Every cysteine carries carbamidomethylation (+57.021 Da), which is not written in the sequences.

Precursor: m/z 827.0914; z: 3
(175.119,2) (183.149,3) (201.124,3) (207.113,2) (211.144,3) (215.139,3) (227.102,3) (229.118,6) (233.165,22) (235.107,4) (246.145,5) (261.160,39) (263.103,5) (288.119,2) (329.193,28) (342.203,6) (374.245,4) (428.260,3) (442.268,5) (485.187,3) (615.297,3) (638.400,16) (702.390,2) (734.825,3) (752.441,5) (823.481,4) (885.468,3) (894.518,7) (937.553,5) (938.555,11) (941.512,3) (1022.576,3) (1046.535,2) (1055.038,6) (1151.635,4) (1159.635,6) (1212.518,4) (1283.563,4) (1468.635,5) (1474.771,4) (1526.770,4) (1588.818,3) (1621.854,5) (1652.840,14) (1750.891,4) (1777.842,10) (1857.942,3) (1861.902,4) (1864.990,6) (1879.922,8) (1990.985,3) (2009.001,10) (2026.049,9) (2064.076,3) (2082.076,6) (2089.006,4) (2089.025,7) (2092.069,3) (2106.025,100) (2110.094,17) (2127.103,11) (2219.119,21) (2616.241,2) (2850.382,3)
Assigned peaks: 175.119 is y1, 329.193 is y3, 428.260 is y4, 638.400 is y6, 752.441 is y7, 823.481 is y8, 894.518 is y9, 1022.576 is y10, 1159.635 is y11, 1474.771 is y14, 1621.854 is y15, 1750.891 is y16, 1879.922 is y17, 2106.025 is y19, 2219.119 is y20, 261.160 is b2, 374.245 is b3, 2089.006 is y19-NH3, 233.165 is a2, 183.149 is int(LP-CO), 201.124 is int(SL), 207.113 is int(FS-CO), 211.144 is int(LP), 227.102 is int(PE), 229.118 is int(LD), 235.107 is int(FS), 485.187 is int(PEEE)
Candidate sequences:
1. LFLPEEEFSLDHQAANPLVPGR (99%)
Chemical formula: C113H171N29O34
Monoisotopic mass: 2478.2543 Da
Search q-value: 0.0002
Neutral mass: 2478.252 Da

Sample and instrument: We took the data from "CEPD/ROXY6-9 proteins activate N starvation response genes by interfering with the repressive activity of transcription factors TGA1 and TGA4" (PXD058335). Species: Arabidopsis thaliana. The sample: strain: Col-0; material: root; treatment: biotin 150 µM, 1 h; extract: streptavidin pull-down of biotinylated proteins. Proteolytic enzyme: trypsin. Source instrument: Q Exactive HF. Processing: isotope clusters collapsed and converted to charge 1; other peaks left as measured.